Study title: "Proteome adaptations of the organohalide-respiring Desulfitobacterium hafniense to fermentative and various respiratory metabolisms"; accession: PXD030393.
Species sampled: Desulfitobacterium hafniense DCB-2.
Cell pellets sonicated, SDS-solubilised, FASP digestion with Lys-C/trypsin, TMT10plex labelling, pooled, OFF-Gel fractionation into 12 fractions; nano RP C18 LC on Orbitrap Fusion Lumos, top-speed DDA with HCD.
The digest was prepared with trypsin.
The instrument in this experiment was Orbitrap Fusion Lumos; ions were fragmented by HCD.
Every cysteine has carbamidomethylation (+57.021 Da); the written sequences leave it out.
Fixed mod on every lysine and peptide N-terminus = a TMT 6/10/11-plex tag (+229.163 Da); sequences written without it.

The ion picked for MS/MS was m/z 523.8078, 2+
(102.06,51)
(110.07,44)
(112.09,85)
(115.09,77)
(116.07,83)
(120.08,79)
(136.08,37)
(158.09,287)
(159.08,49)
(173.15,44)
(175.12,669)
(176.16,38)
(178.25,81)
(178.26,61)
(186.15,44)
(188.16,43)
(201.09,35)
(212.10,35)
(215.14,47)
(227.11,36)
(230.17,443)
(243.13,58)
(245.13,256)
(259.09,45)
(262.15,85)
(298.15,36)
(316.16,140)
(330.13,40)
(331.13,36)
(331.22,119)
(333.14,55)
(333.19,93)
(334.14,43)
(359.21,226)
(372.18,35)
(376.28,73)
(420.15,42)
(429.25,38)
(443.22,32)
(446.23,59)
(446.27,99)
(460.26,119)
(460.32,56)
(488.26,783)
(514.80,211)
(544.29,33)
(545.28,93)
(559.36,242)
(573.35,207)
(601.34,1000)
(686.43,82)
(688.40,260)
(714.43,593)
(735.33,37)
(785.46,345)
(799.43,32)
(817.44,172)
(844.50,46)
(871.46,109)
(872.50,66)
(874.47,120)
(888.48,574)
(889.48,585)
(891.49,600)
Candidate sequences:
* EEIIASR (0.99)
Bonds covered: 6 of 6
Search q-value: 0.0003
Organism: Desulfitobacterium hafniense
Residues whose order the peaks leave open: none
What each peak is:
ion	m/z
y1	175.12
y2	262.15
y3	333.19
y4	446.27
y5	559.36
y6	688.40
b1	359.21
b2	488.26
b3	601.34
b4	714.43
b5	785.46
b6	872.50
y1-NH3	158.09
y2-NH3	245.13
y3-NH3	316.16
y4-NH3	429.25
a1	331.22
a2	460.26
a3	573.35
a4	686.43
a6	844.50
precursor-H2O(2+)	514.80
internal AS	159.08
internal EI-CO	215.14
internal EI	243.13
imm(E)	102.06
imm(R-NH3)	112.09
intact tag	230.17